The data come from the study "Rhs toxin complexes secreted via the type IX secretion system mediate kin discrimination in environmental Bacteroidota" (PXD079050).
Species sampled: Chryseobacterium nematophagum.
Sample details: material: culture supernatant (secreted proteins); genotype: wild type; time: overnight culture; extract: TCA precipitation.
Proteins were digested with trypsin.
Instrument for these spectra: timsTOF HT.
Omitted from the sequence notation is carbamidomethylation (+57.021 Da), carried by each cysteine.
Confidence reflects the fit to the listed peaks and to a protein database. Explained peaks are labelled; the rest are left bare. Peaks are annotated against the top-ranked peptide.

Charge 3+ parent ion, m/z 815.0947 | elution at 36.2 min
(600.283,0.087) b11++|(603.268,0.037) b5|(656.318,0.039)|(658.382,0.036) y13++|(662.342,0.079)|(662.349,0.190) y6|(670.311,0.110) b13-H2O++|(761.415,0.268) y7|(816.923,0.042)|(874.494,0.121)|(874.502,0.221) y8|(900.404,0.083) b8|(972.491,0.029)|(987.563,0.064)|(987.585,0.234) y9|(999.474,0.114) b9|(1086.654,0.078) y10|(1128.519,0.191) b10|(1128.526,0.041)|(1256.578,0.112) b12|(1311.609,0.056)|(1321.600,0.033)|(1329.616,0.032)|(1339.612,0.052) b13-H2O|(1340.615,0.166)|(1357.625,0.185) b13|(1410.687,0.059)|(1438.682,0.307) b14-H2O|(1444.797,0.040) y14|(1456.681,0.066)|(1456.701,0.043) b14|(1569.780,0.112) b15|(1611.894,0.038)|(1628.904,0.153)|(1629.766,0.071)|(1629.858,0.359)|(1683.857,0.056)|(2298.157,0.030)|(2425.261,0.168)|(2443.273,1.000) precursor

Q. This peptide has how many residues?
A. Number of residues: 23.

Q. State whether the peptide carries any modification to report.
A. None to report.

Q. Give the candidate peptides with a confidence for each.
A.
1. DTTERPEAVEAGTVILVGTDKNK (prob. 99%)

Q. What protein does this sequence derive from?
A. UDP-N-acetylglucosamine 2-epimerase (non-hydrolyzing) (D1631_06880, A0A3M7TJP0), residues 308 to 330 (shared; other genes: 1).

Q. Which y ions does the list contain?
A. y6, y7, y8, y9, y10, y13 and y14.

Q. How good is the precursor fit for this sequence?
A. Calculated m/z: 815.0940; error: +0.8 ppm.

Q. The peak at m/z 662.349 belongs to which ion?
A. m/z 662.349 is due to y6, that is, the last 6 residues (GTDKNK), charge 1+.